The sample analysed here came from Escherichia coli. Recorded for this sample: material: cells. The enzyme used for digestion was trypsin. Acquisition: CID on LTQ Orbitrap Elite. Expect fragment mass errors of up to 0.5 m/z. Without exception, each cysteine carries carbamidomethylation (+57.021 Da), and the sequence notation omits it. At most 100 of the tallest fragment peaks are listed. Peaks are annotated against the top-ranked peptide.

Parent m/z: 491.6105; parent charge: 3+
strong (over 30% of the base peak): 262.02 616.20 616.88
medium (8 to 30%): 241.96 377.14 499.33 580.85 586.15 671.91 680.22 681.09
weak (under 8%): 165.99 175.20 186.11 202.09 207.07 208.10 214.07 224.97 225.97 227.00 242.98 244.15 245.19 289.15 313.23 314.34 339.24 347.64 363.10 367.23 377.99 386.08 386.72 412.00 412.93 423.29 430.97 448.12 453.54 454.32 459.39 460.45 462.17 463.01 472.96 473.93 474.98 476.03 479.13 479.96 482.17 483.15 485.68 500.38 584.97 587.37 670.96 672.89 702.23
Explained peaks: 586.15 y6, 386.08 y8^2+ +GK, 499.33 y10^2+ +PE, 580.85 y11^2+ +Y, 616.20 y12^2+ +A, 680.22 y13^2+ +Q, 241.96 b2 +IQ, 476.03 b4 +AY, 702.23 b6 +PE, 377.14 y8-H2O^2+, 224.97 b2-NH3
ID: IQAYPEGKPSAIAK (prob. 0.99)
Precursor mass error: +4.2 ppm | Intensity explained: 50% | Cleavages seen: 6 of 13 | From protein: Protein YiiM (yiiM, P32157) | Protein positions: 12-25 | Organism: Escherichia coli | Neutral mass: 1471.810 Da | Order not shown by the fragments: P5-E6, G7-K8, P9-K14